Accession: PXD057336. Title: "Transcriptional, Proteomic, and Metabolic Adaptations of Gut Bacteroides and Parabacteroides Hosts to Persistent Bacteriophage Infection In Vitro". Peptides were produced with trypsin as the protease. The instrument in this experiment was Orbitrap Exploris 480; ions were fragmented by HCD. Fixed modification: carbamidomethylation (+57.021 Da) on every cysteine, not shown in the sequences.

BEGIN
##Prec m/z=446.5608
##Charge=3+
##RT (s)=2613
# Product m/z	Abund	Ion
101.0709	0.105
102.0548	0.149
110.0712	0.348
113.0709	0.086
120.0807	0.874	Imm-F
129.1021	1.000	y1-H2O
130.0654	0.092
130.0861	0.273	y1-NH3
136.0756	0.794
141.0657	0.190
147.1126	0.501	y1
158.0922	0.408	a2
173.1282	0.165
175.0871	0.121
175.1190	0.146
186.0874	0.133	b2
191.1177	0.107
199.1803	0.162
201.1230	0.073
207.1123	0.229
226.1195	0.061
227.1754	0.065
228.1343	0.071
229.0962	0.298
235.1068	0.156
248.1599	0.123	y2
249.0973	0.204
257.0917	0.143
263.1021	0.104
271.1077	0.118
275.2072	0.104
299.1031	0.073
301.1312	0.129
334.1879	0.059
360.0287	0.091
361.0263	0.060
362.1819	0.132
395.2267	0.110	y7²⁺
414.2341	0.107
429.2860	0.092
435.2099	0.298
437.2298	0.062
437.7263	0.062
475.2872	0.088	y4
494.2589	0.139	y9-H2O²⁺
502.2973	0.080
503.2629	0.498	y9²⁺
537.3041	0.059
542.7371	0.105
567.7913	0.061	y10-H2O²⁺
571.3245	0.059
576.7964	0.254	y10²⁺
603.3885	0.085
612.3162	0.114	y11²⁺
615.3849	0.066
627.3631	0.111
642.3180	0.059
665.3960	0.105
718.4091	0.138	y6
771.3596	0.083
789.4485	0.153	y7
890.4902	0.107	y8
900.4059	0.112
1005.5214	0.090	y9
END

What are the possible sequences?
NAFDTADKNLTK (0.99)

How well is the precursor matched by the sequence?
We calculate m/z 446.5614, so the error is -1.3 ppm.